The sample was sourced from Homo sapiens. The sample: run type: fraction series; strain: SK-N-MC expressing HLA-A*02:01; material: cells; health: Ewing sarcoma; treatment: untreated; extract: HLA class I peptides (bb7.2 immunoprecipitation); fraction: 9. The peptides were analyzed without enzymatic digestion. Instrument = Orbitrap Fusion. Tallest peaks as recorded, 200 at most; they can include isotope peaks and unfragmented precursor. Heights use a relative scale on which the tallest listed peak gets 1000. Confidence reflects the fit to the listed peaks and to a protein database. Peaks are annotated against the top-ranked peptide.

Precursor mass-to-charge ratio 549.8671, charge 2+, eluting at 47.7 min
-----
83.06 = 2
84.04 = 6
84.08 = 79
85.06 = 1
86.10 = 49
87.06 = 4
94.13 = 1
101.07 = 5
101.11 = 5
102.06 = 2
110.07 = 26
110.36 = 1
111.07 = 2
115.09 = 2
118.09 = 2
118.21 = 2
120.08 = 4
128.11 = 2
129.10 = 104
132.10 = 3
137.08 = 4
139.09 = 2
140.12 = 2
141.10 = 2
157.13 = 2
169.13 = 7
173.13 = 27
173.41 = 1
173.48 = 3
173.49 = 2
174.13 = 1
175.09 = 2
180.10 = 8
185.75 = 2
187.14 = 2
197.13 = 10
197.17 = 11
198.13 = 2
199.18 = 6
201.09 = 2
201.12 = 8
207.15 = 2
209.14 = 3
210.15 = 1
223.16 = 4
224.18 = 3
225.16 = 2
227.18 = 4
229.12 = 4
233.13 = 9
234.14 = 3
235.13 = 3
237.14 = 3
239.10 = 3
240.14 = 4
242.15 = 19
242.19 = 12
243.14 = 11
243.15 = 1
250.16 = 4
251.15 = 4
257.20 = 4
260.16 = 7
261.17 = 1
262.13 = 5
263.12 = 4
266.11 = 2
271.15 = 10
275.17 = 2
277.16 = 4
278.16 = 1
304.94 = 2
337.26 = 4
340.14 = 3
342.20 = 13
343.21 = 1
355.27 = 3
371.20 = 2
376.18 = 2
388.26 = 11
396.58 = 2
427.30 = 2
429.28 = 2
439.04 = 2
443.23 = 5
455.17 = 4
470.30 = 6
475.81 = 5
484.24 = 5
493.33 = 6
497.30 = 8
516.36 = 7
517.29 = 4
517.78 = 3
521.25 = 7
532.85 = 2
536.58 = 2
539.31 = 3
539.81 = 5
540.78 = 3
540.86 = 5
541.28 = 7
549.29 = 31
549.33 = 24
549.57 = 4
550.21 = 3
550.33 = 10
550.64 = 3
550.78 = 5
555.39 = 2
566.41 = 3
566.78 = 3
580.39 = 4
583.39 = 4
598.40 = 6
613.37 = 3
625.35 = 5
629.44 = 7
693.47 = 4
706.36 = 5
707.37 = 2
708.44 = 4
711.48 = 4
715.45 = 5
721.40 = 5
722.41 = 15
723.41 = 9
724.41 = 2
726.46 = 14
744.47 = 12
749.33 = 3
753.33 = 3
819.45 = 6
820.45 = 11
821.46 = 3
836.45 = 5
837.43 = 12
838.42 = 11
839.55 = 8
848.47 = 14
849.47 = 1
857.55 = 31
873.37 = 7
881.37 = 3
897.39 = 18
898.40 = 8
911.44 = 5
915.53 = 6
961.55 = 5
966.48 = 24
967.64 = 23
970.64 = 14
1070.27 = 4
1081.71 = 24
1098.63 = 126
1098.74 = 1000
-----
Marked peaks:
84.04	immonium Q-NH3
84.08	immonium K-NH3
86.10	immonium L/I
101.07	immonium Q
101.11	a1
132.10	y1
224.18	b2-H2O
225.16	b2-NH3
242.15	y2-H2O
242.19	b2
243.14	y2-NH3
243.15	y2-H2O 13C
260.16	y2
261.17	y2 13C
337.26	b3-H2O
355.27	b3
388.26	y3
429.28	y7²⁺
470.30	b4
475.81	b8-NH3²⁺
516.36	y4
540.86	precursor-H2O²⁺
555.39	a5
583.39	b5
629.44	y5
693.47	b6-H2O
711.48	b6
726.46	y6-H2O
744.47	y6
857.55	y7
967.64	b8
970.64	y8
1098.74	precursor
Match: KLLDLKKQL
Match confidence: very likely, 90%
Other candidates: none
Mods: none; Molecular formula: C51H95N13O13; Share of listed intensity explained: 60%; Bonds covered: 8 of 8; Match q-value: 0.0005; Organism: Homo sapiens; Stretches of unproven order: none